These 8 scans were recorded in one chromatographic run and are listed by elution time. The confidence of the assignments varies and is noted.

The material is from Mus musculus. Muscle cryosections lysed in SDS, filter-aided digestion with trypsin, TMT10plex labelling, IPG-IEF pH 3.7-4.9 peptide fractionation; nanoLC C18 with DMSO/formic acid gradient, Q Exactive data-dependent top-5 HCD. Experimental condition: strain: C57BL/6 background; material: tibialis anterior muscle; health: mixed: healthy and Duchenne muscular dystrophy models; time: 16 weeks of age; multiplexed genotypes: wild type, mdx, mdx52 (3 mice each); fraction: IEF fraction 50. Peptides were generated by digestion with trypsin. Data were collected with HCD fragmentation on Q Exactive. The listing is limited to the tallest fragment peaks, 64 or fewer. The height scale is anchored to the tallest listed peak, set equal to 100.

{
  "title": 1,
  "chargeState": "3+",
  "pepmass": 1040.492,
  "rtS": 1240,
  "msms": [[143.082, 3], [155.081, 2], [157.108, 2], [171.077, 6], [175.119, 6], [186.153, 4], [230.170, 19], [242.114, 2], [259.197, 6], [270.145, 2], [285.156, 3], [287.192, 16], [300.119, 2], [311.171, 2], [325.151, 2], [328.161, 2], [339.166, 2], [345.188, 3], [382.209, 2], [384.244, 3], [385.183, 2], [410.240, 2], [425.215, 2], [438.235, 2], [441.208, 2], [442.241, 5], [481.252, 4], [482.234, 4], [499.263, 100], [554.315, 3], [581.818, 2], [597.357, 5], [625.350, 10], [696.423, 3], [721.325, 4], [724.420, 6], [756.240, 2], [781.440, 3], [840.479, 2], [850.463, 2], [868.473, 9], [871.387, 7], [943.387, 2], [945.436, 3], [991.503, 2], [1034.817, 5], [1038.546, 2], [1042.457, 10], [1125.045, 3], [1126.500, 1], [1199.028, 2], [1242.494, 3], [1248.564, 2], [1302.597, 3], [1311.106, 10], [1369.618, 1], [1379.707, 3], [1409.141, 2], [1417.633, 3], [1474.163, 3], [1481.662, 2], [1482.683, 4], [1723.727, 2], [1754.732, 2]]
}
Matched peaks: 175.119 = y1 +R | 345.188 = y3 +P[Oxidation]G | 442.241 = y4 +P | 499.263 = y5 +G | 871.387 = y9 | 1042.457 = y11 +GN | 721.325 = y15^2 | 1126.500 = y24^2 | 287.192 = b1 +[TMT6plex]-G | 384.244 = b2 +P | 554.315 = b4 +P[Oxidation]G | 625.350 = b5 +A | 724.420 = b6 +V | 781.440 = b7 +G | 868.473 = b8 +S | 1038.546 = b10 +P[Oxidation]G | 1379.707 = b14 | 1125.045 = b23^2 | 1311.106 = b27^2 | 157.108 = y1-H2O | 328.161 = y3-NH3 | 425.215 = y4-NH3 | 482.234 = y5-NH3 | 1723.727 = y18-NH3 | 850.463 = b8-H2O | 1302.597 = b27-NH3^2 | 259.197 = a1 | 597.357 = a5 | 696.423 = a6 | 840.479 = a8 | 1034.817 = prec-NH3^3 | 143.082 = int P[Oxidation]G-CO | 155.081 = int GP | 171.077 = int P[Oxidation]G | 242.114 = int P[Oxidation]GA | 270.145 = int P[Oxidation]GV | 285.156 = int GAVG | 300.119 = int P[Oxidation]GE | 325.151 = int GPP[Oxidation]G | 339.166 = int PP[Oxidation]GA | 438.235 = int PP[Oxidation]GAV | 441.208 = int P[Oxidation]GVNG | 230.170 = tag ion
First choice: [TMT6plex]-GPP[Oxidation]GAVGSP[Oxidation]GVNGAP[Oxidation]GEAGRDGNP[Oxidation]GSDGPP[Oxidation]GR
Match probability: 70%
Neutral mass: 3118.454 Da

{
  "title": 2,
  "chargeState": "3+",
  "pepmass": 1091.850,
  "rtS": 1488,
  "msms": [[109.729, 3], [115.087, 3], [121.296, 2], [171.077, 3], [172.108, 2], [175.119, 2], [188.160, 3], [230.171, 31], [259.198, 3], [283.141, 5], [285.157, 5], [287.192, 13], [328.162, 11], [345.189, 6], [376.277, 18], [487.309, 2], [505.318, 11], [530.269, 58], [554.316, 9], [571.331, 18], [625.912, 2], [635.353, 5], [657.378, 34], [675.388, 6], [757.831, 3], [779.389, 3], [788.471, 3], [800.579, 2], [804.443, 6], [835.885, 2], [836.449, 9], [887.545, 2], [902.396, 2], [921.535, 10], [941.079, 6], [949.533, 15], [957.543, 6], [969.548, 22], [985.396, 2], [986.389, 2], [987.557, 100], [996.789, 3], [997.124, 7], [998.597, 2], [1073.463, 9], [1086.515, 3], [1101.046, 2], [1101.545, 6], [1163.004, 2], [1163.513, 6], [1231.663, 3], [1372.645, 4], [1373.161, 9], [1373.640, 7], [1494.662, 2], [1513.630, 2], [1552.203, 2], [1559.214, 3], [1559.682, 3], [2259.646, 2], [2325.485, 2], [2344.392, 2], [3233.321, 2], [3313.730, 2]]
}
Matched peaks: 175.119 = y1 +R | 345.189 = y3 +P[Oxidation]G | 530.269 = y5 +GQ | 902.396 = y9 | 1073.463 = y11 +GN | 757.831 = y15^2 | 1163.004 = y24^2 | 287.192 = b1 +[TMT6plex]-G | 554.316 = b4 +PP[Oxidation]G | 836.449 = b7 +PQG | 949.533 = b8 +L | 1231.663 = b11 +PGQ | 1101.046 = b21^2 | 1372.645 = b27^2 | 328.162 = y3-NH3 | 259.198 = a1 | 921.535 = a8 | 283.141 = int GPQ | 230.171 = tag ion | 1163.513 = y24^2 isotope
First choice: [TMT6plex]-GPP[Oxidation]GPQGLPGQP[Oxidation]GTAGEP[Oxidation]GRDGNP[Oxidation]GSDGQP[Oxidation]GR
Match probability: 35%
Neutral mass: 3272.528 Da

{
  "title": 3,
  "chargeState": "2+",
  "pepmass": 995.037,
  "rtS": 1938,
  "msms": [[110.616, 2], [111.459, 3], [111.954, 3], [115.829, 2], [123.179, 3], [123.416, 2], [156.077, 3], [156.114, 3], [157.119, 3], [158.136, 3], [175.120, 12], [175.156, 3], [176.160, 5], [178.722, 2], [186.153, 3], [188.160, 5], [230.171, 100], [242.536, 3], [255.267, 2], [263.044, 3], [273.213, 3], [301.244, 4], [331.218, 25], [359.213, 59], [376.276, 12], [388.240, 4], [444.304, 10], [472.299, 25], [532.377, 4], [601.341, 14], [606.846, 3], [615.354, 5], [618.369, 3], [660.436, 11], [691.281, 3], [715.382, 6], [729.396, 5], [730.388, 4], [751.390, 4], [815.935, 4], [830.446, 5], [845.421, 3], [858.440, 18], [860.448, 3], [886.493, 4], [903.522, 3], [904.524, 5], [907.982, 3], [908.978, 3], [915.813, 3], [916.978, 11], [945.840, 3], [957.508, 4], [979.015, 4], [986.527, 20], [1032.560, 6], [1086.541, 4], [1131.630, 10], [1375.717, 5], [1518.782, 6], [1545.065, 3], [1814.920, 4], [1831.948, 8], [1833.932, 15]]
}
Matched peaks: 175.120 = y1 +R | 532.377 = y2 +K[TMT6plex] | 660.436 = y3 +Q | 903.522 = y5 +NE | 1032.560 = y6 +E | 1131.630 = y7 +V | 815.935 = y11^2 | 359.213 = b1 +[TMT6plex]-E | 472.299 = b2 +L | 601.341 = b3 +E | 715.382 = b4 +N | 858.440 = b5 +E[Methyl] | 957.508 = b6 +V | 1086.541 = b7 +E | 907.982 = b11^2 | 886.493 = y5-NH3 | 331.218 = a1 | 444.304 = a2 | 830.446 = a5 | 986.527 = prec-NH3^2 | 230.171 = tag ion
First choice: [TMT6plex]-ELENE[Methyl]VENEQK[TMT6plex]R
Match probability: 60%
Also possible: [TMT6plex]-ELE[Methyl]NEVENEQK[TMT6plex]R, 30%
Neutral mass: 1988.059 Da

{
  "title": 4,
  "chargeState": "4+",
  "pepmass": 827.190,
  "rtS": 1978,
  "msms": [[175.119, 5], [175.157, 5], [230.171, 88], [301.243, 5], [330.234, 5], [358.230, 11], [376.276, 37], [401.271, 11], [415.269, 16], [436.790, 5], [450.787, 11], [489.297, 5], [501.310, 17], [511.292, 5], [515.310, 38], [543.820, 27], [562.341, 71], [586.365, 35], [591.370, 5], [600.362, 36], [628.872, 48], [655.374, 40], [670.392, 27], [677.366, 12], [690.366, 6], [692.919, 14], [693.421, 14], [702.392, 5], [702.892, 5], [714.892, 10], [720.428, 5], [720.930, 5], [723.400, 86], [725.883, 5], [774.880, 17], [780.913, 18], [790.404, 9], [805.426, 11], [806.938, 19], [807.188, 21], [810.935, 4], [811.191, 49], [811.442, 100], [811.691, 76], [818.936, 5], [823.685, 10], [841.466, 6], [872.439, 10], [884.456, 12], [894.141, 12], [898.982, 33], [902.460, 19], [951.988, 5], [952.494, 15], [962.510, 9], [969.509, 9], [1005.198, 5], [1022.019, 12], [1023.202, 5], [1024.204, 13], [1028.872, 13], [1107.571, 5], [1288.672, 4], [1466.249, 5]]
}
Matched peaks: 376.276 = y1 +K[TMT6plex] | 562.341 = y3 +GE | 677.366 = y4 +N[Deamidated] | 805.426 = y5 +Q | 723.400 = y11^2 | 780.913 = y12^2 +D | 902.460 = y14^2 +NE | 951.988 = y15^2 +V | 358.230 = b1 +[TMT6plex]-Q | 415.269 = b3^2 +NK[TMT6plex] | 450.787 = b4^2 +A | 515.310 = b5^2 +E | 543.820 = b6^2 +G | 600.362 = b7^2 +L | 628.872 = b8^2 +G | 702.392 = b9^2 +M[Oxidation] | 714.892 = y11-NH3^2 | 1466.249 = y23-NH3^2 | 1107.571 = b17-NH3^2 | 330.234 = a1 | 811.191 = prec-CH4SO^4 | 230.171 = tag ion | 702.892 = b9^2 isotope | 811.442 = prec-CH4SO^4 isotope | 811.691 = prec-CH4SO^4 2nd isotope
First choice: [TMT6plex]-QNK[TMT6plex]AEGLGM[Oxidation]VNEDGTVINRQN[Deamidated]GEK[TMT6plex]
Match probability: 98%
Mods: a TMT 6/10/11-plex tag on the N-terminus, a TMT 6/10/11-plex tag on K3, oxidation on M9, deamidation on N21 and a TMT 6/10/11-plex tag on K24
Taxon: Mus musculus
Neutral mass: 3304.731 Da
Stretches of unproven order: N2-K3, N11-E12, G14-R19, G22-E23

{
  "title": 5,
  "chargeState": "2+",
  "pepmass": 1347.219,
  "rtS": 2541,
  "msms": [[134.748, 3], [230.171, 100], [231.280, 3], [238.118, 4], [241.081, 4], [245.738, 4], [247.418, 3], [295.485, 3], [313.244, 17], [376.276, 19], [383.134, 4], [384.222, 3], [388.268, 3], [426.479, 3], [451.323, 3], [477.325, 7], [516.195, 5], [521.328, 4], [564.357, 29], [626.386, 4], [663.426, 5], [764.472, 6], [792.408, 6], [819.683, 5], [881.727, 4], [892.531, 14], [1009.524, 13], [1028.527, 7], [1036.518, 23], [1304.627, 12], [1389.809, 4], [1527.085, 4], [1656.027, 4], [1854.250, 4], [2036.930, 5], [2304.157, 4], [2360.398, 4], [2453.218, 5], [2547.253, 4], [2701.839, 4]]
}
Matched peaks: 376.276 = y1 +K[TMT6plex] | 477.325 = y2 +T | 564.357 = y3 +S | 663.426 = y4 +V | 764.472 = y5 +T | 892.531 = y6 +Q | 1036.518 = b6 | 1304.627 = b9 +PGN | 230.171 = tag ion
First choice: [TMT6plex]-TGQEYK[Succinyl]PGNPSAAAVQTVSTK[TMT6plex] via the M+1 peak
Match probability: 40%
Neutral mass: 2692.423 Da (M+1 peak)

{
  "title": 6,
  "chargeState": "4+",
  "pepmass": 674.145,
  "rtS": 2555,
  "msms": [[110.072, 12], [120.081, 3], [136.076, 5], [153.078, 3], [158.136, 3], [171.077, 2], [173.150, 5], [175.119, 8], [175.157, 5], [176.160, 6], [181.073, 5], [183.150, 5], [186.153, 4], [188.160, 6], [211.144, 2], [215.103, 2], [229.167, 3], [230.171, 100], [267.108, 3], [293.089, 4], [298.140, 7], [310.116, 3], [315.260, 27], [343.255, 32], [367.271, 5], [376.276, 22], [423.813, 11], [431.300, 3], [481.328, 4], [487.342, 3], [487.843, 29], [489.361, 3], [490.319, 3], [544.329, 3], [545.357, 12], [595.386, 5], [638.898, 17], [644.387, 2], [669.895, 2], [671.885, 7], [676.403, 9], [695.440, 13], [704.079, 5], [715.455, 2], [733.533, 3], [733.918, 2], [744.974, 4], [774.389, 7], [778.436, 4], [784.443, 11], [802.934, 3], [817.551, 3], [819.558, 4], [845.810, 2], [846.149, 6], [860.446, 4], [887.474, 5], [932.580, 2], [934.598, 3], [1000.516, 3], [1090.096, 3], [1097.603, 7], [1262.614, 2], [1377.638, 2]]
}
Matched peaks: 376.276 = y1 +K[TMT6plex] | 733.533 = y2 +K[TMT6plex] | 367.271 = y2^2 | 431.300 = y3^2 +Q | 487.843 = y4^2 +I | 545.357 = y5^2 +D | 676.403 = y7^2 +FD | 733.918 = y8^2 +D | 784.443 = y14^3 | 343.255 = b1 +[TMT6plex]-I | 671.885 = b8^2 | 802.934 = b10^2 +FD | 860.446 = b11^2 +D | 315.260 = a1 | 544.329 = int GEK[TMT6plex] | 120.081 = immonium F | 230.171 = tag ion
First choice: [TMT6plex]-IP[Oxidation]EGEK[TMT6plex]VDFDDIQK[TMT6plex]K[TMT6plex]
Match probability: 70%
Neutral mass: 2692.551 Da

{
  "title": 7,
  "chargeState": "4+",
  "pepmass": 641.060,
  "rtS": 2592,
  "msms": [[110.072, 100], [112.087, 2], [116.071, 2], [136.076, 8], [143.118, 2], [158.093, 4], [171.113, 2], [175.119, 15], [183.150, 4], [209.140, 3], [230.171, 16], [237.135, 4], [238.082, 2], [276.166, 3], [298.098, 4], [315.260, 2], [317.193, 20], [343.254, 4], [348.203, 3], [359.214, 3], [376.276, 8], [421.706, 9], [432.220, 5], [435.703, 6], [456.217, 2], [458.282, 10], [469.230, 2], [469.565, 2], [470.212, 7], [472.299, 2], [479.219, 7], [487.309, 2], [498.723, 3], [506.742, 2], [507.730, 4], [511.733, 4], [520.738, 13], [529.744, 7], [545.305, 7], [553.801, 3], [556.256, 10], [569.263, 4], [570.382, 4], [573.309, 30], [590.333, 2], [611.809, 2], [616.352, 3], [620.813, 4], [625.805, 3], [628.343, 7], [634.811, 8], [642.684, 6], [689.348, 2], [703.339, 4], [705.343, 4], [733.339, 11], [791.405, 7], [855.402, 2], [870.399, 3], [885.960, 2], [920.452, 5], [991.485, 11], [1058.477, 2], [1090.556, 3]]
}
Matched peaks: 175.119 = y1 +R | 317.193 = y3 +AA | 432.220 = y4 +D | 545.305 = y5 +L | 855.402 = y7 +YM[Oxidation] | 343.254 = b1 +[TMT6plex]-L | 458.282 = b2 +D | 573.309 = b3 +N[Deamidated] | 733.339 = b4 +C[Carbamidomethyl] | 870.399 = b5 +H | 435.703 = b5^2 | 479.219 = b6^2 +S | 1058.477 = b7 +T | 529.744 = b7^2 | 634.811 = b9^2 +PL | 703.339 = b10^2 +H | 469.230 = b10^3 | 158.093 = y1-NH3 | 628.343 = y6-CH4SO | 791.405 = y7-CH4SO | 920.452 = y8-CH4SO | 991.485 = y9-CH4SO | 1090.556 = y10-CH4SO | 470.212 = b6-H2O^2 | 520.738 = b7-H2O^2 | 569.263 = b8-H2O^2 | 625.805 = b9-H2O^2 | 315.260 = a1 | 705.343 = a4 | 143.118 = int VA-CO | 171.113 = int VA | 209.140 = int HV-CO | 237.135 = int HV | 298.098 = int C[Carbamidomethyl]H | 348.203 = int PLH | 110.072 = immonium H | 112.087 = immonium R-NH3 | 136.076 = immonium Y | 230.171 = tag ion | 469.565 = b10^3 isotope
First choice: [TMT6plex]-LDN[Deamidated]C[Carbamidomethyl]HSTPLHVAEYM[Oxidation]LDAAR via the M+2 peak
Match probability: 55%
Neutral mass: 2560.211 Da (M+2 peak)

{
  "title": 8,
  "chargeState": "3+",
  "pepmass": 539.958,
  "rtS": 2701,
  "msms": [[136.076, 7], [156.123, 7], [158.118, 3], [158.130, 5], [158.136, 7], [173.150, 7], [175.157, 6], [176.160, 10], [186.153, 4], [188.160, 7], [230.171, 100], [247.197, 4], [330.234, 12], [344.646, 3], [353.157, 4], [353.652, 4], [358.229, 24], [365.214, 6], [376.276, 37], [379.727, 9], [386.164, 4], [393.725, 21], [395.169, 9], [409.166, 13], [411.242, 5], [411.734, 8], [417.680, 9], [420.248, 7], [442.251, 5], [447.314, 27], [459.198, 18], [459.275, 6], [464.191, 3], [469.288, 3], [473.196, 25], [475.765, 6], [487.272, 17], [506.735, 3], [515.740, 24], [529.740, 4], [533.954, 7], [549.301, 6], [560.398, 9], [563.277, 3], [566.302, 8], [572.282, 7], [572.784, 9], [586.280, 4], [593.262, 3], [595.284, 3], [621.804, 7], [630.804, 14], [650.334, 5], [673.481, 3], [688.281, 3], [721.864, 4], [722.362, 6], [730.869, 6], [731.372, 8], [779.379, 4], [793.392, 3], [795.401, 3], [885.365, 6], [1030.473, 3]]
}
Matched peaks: no assignments
First choice: unknown
Neutral mass: 1616.852 Da